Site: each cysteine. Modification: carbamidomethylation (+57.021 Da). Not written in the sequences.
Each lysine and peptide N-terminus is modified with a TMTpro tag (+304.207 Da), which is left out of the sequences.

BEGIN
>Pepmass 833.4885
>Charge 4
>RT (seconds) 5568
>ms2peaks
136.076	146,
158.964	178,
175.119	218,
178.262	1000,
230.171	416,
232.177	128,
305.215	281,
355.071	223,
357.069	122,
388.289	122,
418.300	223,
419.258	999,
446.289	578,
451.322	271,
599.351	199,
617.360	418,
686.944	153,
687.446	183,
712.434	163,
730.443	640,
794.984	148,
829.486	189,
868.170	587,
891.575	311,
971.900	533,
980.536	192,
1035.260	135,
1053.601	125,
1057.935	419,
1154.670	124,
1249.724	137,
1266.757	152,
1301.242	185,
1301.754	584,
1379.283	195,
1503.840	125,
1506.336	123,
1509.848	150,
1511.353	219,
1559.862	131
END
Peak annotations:
- imm Y, 136.076
- y1, 175.119
- intact tag, 305.215
- b1, 419.258
- y5^2+, 446.289
- b3-H2O, 599.351
- b3, 617.360
- b7^2+, 686.944
- b7^2+ iso1, 687.446
- b4-H2O, 712.434
- b4, 730.443
- b9^2+, 794.984
- y5, 891.575
- b15-NH3^2+, 1154.670
- y8-NH3, 1249.724
- y8, 1266.757
- y17^2+, 1301.242
Sequences that fit: {"NPTIPLKSELAYEIFDKGQVR": "90%"}
Mods: only the fixed ones | Monoisotopic mass: 3329.9169 Da | Matched intensity: 44% | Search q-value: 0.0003 | Neutral mass: 3329.925 Da

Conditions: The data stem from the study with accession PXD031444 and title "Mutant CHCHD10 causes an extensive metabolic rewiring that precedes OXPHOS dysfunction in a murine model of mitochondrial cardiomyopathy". Species sampled: Mus musculus. The proteins underwent trypsin digestion. The fragmentation method was HCD, and the measurements were made on Orbitrap Fusion Lumos.